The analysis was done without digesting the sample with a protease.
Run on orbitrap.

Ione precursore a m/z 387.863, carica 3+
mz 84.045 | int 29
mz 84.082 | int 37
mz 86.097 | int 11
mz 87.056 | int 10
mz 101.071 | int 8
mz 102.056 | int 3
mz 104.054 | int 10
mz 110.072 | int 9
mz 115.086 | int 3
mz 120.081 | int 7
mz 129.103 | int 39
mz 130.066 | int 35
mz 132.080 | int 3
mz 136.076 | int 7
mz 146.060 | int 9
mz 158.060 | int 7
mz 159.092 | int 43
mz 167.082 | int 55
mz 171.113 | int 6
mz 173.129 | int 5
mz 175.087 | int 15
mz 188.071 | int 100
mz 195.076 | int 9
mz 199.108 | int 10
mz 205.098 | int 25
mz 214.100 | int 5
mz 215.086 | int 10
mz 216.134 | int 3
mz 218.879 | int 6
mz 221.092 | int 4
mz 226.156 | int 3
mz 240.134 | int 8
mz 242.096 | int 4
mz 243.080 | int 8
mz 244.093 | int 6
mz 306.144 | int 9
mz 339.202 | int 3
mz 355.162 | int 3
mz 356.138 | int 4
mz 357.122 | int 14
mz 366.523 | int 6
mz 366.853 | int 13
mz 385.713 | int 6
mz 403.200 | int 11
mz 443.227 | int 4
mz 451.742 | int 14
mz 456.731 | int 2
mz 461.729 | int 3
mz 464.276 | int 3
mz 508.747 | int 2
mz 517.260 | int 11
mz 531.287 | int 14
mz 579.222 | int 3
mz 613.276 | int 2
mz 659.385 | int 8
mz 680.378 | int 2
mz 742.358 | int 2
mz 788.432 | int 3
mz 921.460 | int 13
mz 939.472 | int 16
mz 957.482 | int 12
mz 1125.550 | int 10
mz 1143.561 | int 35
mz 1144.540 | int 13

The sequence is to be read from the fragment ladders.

Precursor (3+) at m/z 387.863: neutral mass 1160.567 Da.

Take water plus a proton (19.018) as the start and read the y series from the C-terminus:
y1 205.098: +186.080 = W
y2 306.144: +101.046 = T
y3 403.200: +97.056 = P
y4 531.287: +128.087 = K
y5 659.385: +128.098 = K
y6 788.432: +129.047 = E
Intact peptide (MH+) less the final y ion: 373.14 = an unassigned stretch

Putting the steps together: <gap 373.14>EKKPTW. This is not a full sequence.

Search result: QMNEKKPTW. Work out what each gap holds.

373.14 = QMN (calculated 373.142)
Whole peptide: calculated 1160.565 Da, measured 1160.567.

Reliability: very strong
Assignments:
* 84.045 = imm. E-H2O
* 84.082 = imm. K-NH3
* 87.056 = imm. N
* 101.071 = a1
* 102.056 = imm. E
* 104.054 = imm. M
* 159.092 = imm. W
* 205.098 = y1
* 242.096 = b2-H2O
* 243.080 = b2-NH3
* 306.144 = y2
* 356.138 = b3-H2O
* 357.122 = b3-NH3
* 385.713 = y6-H2O^2
* 403.200 = y3
* 443.227 = y7-NH3^2
* 451.742 = y7^2
* 508.747 = y8-NH3^2
* 517.260 = y8^2
* 531.287 = y4
* 613.276 = b5-H2O
* 659.385 = y5
* 742.358 = b6-NH3
* 788.432 = y6
* 939.472 = b8-H2O
* 957.482 = b8